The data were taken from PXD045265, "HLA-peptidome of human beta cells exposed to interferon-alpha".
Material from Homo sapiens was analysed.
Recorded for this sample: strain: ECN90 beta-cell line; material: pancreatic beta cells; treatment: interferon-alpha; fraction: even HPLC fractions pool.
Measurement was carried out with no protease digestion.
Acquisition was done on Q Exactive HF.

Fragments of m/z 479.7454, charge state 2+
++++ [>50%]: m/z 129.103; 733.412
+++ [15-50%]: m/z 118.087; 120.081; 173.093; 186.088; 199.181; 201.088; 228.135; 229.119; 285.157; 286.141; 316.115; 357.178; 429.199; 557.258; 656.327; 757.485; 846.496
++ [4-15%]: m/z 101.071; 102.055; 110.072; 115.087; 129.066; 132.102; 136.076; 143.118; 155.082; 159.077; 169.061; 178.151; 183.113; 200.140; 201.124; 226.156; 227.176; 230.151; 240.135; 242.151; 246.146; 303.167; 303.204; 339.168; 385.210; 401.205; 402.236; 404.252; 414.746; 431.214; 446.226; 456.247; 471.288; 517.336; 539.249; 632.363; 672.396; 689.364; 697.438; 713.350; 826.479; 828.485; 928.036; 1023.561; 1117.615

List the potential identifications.
#1 AEDLQVGQV (prob. 0.99)

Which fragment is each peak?
101.07: imm Q | 102.06: imm E | 118.09: y1 | 173.09: a2 | 201.09: b2 | 228.14: y2-H2O | 229.12: y2-NH3 | 246.15: y2 | 285.16: y3-H2O | 286.14: y3-NH3 | 303.17: y3 | 316.12: b3 | 357.18: internal DLQ | 385.21: y4-NH3 | 401.21: a4 | 402.24: y4 | 429.20: b4 | 456.25: internal DLQV | 539.25: b5-H2O | 557.26: b5 | 656.33: b6 | 713.35: b7
Likely interfering peptide: ILTDITKGV (2+), giving 227.18: b2 | 303.20: y3 | 404.25: y4 | 517.34: y5 | 632.36: y6 | 733.41: y7 | 846.50: y8